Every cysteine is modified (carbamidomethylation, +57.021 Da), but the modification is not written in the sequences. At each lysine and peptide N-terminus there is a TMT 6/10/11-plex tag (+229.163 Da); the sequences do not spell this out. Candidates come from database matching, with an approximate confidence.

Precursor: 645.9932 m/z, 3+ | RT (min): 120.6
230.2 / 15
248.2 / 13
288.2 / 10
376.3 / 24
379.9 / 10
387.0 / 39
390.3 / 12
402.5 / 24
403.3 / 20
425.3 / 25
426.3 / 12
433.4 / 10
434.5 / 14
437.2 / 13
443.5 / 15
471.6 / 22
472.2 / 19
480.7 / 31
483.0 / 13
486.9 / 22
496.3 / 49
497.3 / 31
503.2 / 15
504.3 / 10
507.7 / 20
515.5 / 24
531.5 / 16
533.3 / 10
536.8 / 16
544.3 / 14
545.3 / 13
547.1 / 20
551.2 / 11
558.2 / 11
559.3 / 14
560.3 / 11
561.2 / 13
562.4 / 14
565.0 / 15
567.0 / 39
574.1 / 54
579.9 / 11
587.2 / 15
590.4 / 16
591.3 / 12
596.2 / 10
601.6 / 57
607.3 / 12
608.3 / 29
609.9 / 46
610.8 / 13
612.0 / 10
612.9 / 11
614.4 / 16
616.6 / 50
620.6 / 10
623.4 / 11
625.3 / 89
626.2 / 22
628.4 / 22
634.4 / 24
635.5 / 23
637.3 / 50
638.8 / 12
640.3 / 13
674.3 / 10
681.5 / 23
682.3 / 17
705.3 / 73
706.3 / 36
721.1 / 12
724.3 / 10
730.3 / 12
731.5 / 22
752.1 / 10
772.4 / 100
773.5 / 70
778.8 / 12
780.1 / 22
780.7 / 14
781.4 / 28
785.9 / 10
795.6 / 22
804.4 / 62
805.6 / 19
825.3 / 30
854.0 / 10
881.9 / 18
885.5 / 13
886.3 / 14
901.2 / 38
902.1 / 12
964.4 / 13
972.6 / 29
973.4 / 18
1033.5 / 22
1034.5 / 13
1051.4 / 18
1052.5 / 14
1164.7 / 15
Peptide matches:
* CLSDVCSLFEAHLR	very strong
PTMs: only the fixed ones | Molecular formula: C80[13C]4H135N22[15N]O25S2 | Intensity explained: 39% | Observed mass: 1934.958 Da | Order not fixed by the main ion series: L2-S3, L13-R14
Fragment matches: 288.2 -> y2; 425.3 -> y3; 496.3 -> y4; 625.3 -> y5; 772.4 -> y6; 387.0 -> y6 2+; 885.5 -> y7; 443.5 -> y7 2+; 972.6 -> y8; 486.9 -> y8 2+; 567.0 -> y9 2+; 616.6 -> y10 2+; 390.3 -> b1; 590.4 -> b3; 705.3 -> b4; 804.4 -> b5; 964.4 -> b6; 1051.4 -> b7; 721.1 -> b10 2+; 574.1 -> b8-H2O 2+; 562.4 -> a3; 607.3 -> y5-H2O or y10-H2O 2+; 626.2 -> y5 iso1; 706.3 -> b4 iso1; 805.6 -> b5 iso1; 973.4 -> y8 iso1; 1052.5 -> b7 iso1

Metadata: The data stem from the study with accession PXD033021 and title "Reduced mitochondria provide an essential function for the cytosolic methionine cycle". organism=Paratrimastix pyriformis. Sample conditions: material: cells; tmt channels: differential centrifugation subcellular fractions (LOPIT). Cleaved with trypsin. MS2 spectra: CID, acquired on Orbitrap Fusion. Fragments were measured at unit resolution, so match them within 0.5 m/z.